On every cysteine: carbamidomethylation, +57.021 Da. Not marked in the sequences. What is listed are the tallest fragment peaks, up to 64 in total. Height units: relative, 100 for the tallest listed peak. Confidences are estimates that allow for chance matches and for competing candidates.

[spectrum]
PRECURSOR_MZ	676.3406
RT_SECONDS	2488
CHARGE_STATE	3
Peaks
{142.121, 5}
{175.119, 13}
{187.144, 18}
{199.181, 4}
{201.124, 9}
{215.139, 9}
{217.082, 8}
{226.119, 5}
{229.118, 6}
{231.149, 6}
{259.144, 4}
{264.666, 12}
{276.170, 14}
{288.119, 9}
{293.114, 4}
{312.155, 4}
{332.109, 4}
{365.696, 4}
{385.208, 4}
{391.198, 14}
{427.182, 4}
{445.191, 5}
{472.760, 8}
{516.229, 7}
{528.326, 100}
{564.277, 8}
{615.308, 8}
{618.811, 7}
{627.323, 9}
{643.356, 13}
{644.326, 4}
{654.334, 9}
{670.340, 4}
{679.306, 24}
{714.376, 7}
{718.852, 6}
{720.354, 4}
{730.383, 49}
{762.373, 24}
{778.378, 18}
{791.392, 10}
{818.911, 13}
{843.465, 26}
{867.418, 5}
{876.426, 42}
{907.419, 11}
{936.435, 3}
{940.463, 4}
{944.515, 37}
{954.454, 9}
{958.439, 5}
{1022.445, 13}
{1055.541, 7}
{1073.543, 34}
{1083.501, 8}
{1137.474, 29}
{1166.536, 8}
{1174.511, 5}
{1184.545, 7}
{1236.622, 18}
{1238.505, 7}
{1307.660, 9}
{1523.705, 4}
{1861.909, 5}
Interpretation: FKDISEAYETLSDPQKR - very strong, 99%
Mods: none | Elemental formula: C89H139N23O31 | Calculated mass: 2026.0007 Da | Error: -0.4 ppm | Matched intensity: 68% | Bonds covered: 14 of 16 | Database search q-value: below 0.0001 | Protein match: J domain-containing protein (SMACR_02254, A0A8S8ZID9) | Location: 700-716 | Taxon: Sordaria macrospora
Annotated peaks: 528.326 y4 | 730.383 y6 | 876.426 y15^2 | 944.515 y8 | 843.465 y7 | 762.373 y13^2 | 1236.622 y10 | 391.198 b3 | 276.170 b2 | 175.119 y1 | 643.356 y5 | 818.911 y14^2 | 264.666 y4^2 | 791.392 b7 | 954.454 b8 | 288.119 int(SEA) | 1307.660 y11 | 654.334 y11^2 | 201.124 int(IS) | 217.082 int(SE) | 1083.501 b9 | 472.760 y8^2 | 1166.536 b10-H2O | 1184.545 b10 | 618.811 y10^2 | 1055.541 y9-H2O | 718.852 y12^2 | 229.118 int(DI) | 1861.909 y16-H2O | 226.119 int(PQ) | 867.418 y15-H2O^2 | 293.114 int(YE) | 720.354 b6 | 940.463 y16^2 | 365.696 y6^2 | 670.340 precursor-H2O^3 | 259.144 b2-NH3 | 936.435 b8-H2O
Another precursor seems to contribute: LTDDEVDEM(+15.99)IR (2+, m/z 676.31): 215.139 b2 | 445.191 b4 | 564.277 y4 | 679.306 y5 | 778.378 y6 | 907.419 y7 | 1022.445 y8 | 1137.474 y9

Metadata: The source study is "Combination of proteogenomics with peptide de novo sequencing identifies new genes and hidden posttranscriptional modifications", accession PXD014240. Organism: Sordaria macrospora. Sample details: strain: R19027 (wild type); genotype: wild type; genome: PRJNA391581; material: mycelium; time: 7 days; medium: BMM liquid medium; method: trypsin digestion, pH 8. Enzymatic digestion was performed using trypsin.